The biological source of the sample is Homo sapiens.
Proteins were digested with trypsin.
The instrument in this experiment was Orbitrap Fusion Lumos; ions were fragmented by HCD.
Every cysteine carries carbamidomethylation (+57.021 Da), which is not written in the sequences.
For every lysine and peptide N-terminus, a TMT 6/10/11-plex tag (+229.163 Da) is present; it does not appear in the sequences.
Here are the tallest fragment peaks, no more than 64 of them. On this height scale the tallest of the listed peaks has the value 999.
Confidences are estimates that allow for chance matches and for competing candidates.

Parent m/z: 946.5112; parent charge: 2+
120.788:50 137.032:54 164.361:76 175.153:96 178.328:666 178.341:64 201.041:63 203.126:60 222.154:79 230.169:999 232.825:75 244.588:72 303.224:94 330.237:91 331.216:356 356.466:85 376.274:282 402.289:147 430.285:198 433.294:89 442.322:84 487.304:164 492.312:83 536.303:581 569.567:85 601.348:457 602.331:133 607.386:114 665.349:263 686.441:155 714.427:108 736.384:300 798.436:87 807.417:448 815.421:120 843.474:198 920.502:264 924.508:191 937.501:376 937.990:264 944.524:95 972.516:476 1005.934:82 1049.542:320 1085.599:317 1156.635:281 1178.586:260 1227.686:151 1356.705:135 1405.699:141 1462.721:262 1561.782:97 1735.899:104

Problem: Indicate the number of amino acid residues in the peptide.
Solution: Number of residues: 13.

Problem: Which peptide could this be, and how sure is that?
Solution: TVGNIEELAAECK [0.99]

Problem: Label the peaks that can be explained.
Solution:
230.17,intact tag
303.22,a1
331.22,b1
376.27,y1
402.29,a2
430.29,b2
487.30,b3
536.30,y2
601.35,b4
665.35,y3
714.43,b5
736.38,y4
807.42,y5
843.47,b6
920.50,y6
937.50,precursor-H2O++
937.99,precursor-NH3++
944.52,a7
972.52,b7
1049.54,y7
1085.60,b8
1156.64,b9
1178.59,y8
1227.69,b10
1356.71,b11
1405.70,y10
1462.72,y11
1561.78,y12

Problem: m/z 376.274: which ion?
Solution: The ion at m/z 376.274 is y1, corresponding to the last residue (K), charge 1+.

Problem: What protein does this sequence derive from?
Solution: Dehydrogenase/reductase SDR family member 11 (DHRS11, Q6UWP2), residues 44 to 56.